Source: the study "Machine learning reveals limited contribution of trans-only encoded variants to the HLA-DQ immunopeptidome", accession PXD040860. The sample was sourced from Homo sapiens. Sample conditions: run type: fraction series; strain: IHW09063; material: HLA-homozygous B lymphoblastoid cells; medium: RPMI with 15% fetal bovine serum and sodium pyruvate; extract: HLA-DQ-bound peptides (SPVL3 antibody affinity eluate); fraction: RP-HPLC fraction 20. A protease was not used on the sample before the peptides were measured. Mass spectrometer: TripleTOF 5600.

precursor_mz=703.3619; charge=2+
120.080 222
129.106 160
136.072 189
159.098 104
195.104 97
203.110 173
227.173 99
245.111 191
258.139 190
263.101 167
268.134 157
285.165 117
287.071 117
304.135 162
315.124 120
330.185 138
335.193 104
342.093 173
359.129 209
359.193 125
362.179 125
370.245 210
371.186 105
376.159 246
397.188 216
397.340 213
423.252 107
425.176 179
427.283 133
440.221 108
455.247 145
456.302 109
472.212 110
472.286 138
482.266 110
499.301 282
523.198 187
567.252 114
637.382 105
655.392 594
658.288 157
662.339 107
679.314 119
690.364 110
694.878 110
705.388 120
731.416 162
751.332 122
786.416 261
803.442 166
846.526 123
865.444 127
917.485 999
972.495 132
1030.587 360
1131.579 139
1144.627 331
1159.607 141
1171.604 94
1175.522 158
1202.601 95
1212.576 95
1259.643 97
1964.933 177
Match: KIQEGVFDINNE
P(correct): 0.99
Not ruled out: none
Precursor error: +14.7 ppm | Matched intensity: 38% | Bonds covered: 6 of 11 | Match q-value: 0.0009 | Protein's organism: Homo sapiens | Residues the ladder does not order: K1-Q3, G5-V6, F7-D8, N11-E12
Peak assignments:
m/z 376.159: y3
m/z 751.332: y6
m/z 370.245: b3
m/z 499.301: b4
m/z 655.392: b6
m/z 917.485: b8
m/z 1030.587: b9
m/z 1144.627: b10
m/z 359.129: y3-NH3
m/z 472.212: y4-NH3
m/z 1259.643: y11-H2O
m/z 482.266: b4-NH3
m/z 637.382: b6-H2O
m/z 694.878: parent-NH3²⁺
m/z 362.179: int(VFD)
m/z 120.080: Imm-F